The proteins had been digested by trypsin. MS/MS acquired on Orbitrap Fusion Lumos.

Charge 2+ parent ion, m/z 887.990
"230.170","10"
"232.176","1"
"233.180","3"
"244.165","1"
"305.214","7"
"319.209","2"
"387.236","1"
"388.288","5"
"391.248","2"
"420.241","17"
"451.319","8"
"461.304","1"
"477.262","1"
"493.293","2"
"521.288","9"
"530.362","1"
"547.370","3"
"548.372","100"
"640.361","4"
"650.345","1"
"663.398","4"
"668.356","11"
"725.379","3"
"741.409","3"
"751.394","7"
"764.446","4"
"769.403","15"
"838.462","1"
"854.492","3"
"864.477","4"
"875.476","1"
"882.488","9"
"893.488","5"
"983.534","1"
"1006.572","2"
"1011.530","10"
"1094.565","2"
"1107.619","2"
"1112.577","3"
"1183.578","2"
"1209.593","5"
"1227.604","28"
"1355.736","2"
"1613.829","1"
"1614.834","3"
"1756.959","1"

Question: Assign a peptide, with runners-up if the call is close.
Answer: [+304.2071]-DTFTIETDPK[+304.2071], probability 99%

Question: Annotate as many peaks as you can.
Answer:
| m/z | ion |
|---|---|
| 305.214 | tag ion |
| 420.241 | b1 |
| 451.319 | y1 |
| 493.293 | a2 |
| 521.288 | b2 |
| 530.362 | y2-H2O |
| 548.372 | y2 |
| 640.361 | a3 |
| 650.345 | b3-H2O |
| 663.398 | y3 |
| 668.356 | b3 |
| 741.409 | a4 |
| 751.394 | b4-H2O |
| 764.446 | y4 |
| 769.403 | b4 |
| 854.492 | a5 |
| 864.477 | b5-H2O |
| 875.476 | y5-H2O |
| 882.488 | b5 |
| 893.488 | y5 |
| 983.534 | a6 |
| 1006.572 | y6 |
| 1011.530 | b6 |
| 1094.565 | b7-H2O |
| 1107.619 | y7 |
| 1112.577 | b7 |
| 1209.593 | b8-H2O |
| 1227.604 | b8 |
| 1355.736 | y9 |